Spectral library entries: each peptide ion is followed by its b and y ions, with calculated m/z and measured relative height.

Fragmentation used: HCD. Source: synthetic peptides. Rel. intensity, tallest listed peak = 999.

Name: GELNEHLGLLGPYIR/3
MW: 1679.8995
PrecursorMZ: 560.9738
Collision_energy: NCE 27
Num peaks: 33
175.119 45 y1
187.071 285 b2
274.663 335 y4 2+
288.203 34 y2
300.155 30 b3
303.174 191 y5 2+
359.716 66 y6 2+
414.198 6 b4
416.258 9 y7 2+
425.706 18 b8 2+
451.266 109 y3
482.248 43 b9 2+
538.790 25 b10 2+
548.319 437 y4
567.301 19 b11 2+
569.840 125 y10 2+
605.341 956 y5
634.362 72 y11 2+
680.300 28 b6
691.383 406 y12 2+
697.359 21 b13 2+
718.425 272 y6
747.925 999 y13 2+
793.384 36 b7
831.509 31 y7
850.405 115 b8
888.530 188 y8
963.489 341 b9
1001.614 74 y9
1076.573 69 b10
1133.595 49 b11
1138.673 11 y10
1267.716 7 y11

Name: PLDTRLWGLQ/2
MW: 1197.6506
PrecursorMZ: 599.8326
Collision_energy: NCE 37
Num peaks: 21
147.076 783 y1
159.095 61 W immonium
211.144 127 b2
260.160 116 y2
292.164 23 b5 2+
317.182 17 y3
326.171 103 b3
348.706 12 b6 2+
441.745 17 b7 2+
470.256 160 b8 2+
503.261 41 y4
526.798 16 b9 2+
583.320 213 b5
696.404 127 b6
772.446 53 y6
873.494 715 y7
882.483 118 b7
939.505 574 b8
988.521 999 y8
1052.589 227 b9
1101.605 625 y9

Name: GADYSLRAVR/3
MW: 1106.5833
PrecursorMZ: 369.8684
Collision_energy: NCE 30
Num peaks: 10
129.066 181 b2
175.119 192 y1
244.093 25 b3
274.187 13 y2
307.708 48 y5 2+
345.224 66 y3
351.224 195 y6 2+
432.756 893 y7 2+
490.270 999 y8 2+
525.788 31 y9 2+

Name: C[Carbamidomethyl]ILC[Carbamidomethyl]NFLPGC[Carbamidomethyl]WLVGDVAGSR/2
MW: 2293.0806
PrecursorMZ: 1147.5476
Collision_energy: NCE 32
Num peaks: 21
175.119 35 y1
262.151 18 y2
274.122 190 b2
319.172 51 y3
387.206 103 b3
390.210 53 y4
489.278 124 y5
547.237 29 b4
661.326 130 y7
687.335 22 y13 2+
760.395 66 y8
808.348 84 b6
873.479 28 y9
921.432 28 b7
1059.558 54 y10
1219.589 24 y11
1276.610 57 y12
1373.663 999 y13
1486.747 149 y14
1633.816 47 y15
1747.858 32 y16

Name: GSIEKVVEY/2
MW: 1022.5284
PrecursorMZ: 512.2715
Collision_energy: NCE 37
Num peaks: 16
145.061 104 b2
182.081 999 y1
258.145 269 b3
311.124 54 y2
357.213 347 b7 2+
387.187 200 b4
410.192 26 y3
440.245 25 y7 2+
509.261 9 y4
515.282 77 b5
614.351 404 b6
637.356 93 y5
713.419 126 b7
766.398 102 y6
842.462 35 b8
879.482 13 y7

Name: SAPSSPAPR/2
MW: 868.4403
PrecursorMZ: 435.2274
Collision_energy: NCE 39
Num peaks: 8
159.076 91 b2
175.119 270 y1
220.634 91 y4 2+
272.172 210 y2
440.262 642 y4
527.294 541 y5
614.326 999 y6
711.378 281 y7

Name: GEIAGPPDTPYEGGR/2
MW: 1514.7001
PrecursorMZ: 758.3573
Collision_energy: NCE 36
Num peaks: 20
175.119 86 y1
187.071 503 b2
232.140 15 y2
289.162 305 y3
300.155 380 b3
371.193 32 b4
418.204 57 y4
428.214 14 b5
496.228 216 y9 2+
544.754 958 y10 2+
573.265 23 y11 2+
581.268 62 y5
678.321 687 y6
779.368 999 y7
894.395 293 y8
991.448 957 y9
1088.501 551 y10
1145.522 698 y11
1216.559 273 y12
1329.643 13 y13

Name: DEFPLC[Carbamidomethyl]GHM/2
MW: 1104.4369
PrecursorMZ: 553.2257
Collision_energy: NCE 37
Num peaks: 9
150.058 179 y1
245.077 900 b2
287.117 359 y2
344.139 226 y3
357.657 350 y6 2+
504.169 559 y4
617.253 292 y5
714.306 999 y6
861.375 123 y7